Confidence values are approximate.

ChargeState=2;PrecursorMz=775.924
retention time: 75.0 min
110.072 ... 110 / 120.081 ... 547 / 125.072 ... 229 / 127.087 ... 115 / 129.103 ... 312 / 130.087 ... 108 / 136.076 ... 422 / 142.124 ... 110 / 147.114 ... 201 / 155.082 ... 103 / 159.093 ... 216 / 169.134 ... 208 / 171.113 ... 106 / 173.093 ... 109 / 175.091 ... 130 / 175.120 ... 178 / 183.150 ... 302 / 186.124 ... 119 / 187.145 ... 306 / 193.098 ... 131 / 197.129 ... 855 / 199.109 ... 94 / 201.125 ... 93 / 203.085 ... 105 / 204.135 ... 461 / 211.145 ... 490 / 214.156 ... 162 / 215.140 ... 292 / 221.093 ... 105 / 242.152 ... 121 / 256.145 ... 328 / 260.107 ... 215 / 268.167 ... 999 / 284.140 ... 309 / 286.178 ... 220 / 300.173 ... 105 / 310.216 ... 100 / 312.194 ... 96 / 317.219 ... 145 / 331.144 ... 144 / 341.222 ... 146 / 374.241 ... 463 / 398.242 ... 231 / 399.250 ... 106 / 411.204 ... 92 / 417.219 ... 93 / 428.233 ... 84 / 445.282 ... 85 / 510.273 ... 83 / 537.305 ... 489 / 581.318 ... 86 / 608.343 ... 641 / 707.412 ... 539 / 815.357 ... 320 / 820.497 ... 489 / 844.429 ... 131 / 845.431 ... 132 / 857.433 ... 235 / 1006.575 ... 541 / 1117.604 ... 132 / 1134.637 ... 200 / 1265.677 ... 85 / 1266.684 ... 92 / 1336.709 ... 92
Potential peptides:
1. LTAMQWLVAYGLGK | confident
Elemental formula: C73H115N17O18S; Calculated monoisotopic mass: 1549.8327 Da; Matched intensity: 65%; Bonds covered: 12 of 13; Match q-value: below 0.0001; Order not shown by the fragments: L1-T2
Assigned peaks:
b3-H2O	268.167
b2-H2O	197.129
y6	608.343
y9	1006.575
y7	707.412
y5	537.305
y8	820.497
y4	374.241
y2	204.135
immonium Y	136.076
y1-H2O	129.103
a2	187.145
b2	215.140
b3	286.178
immonium W	159.093
internal-MQ	260.107
y1	147.114
y10	1134.637
y3	317.219
internal-AMQ	331.144
y10-NH3	1117.604
internal-YG-CO	193.098
internal-AM-CO	175.091
y2-H2O	186.124
internal-TA	173.093
y1-NH3	130.087
internal-VA	171.113
internal-AM	203.085
internal-WL	300.173
internal-YG	221.093
internal-TA-H2O	155.082
b4	417.219
y11 isotope	1266.684
y12	1336.709
y11	1265.677
internal-QWL	428.233

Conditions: The proteins were cleaved with trypsin. The peptide ions were fragmented by HCD.